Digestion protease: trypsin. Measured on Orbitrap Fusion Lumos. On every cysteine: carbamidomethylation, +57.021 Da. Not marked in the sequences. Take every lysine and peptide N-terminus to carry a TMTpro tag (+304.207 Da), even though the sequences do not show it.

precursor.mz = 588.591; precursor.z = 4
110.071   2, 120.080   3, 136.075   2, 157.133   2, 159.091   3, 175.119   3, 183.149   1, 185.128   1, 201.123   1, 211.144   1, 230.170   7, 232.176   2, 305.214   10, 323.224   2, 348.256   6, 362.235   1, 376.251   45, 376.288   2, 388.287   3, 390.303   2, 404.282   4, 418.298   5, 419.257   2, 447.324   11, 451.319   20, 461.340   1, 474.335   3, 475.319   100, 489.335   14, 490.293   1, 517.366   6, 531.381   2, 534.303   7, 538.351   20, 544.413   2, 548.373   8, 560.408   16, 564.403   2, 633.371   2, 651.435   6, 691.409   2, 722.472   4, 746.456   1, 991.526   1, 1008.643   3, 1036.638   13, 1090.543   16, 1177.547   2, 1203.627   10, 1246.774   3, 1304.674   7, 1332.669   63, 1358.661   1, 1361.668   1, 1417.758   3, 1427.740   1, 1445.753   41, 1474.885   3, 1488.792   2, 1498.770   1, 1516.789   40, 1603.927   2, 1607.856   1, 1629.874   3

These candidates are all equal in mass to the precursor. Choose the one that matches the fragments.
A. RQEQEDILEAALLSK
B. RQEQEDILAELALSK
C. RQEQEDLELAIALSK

C, sequence RQEQEDLELAIALSK.

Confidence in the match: 99%
Peaks accounted for: 451.319 (y1), 538.351 (y2), 651.435 (y3), 722.472 (y4), 1090.543 (b6), 1203.627 (b7), 1332.669 (b8), 1445.753 (b9), 1516.789 (b10), 1629.874 (b11), 1427.740 (b9-H2O), 1498.770 (b10-H2O), 1304.674 (a8), 1417.758 (a9), 1488.792 (a10), 157.133 (internal LA-CO), 185.128 (internal LA), 201.123 (internal LS), 305.214 (intact tag)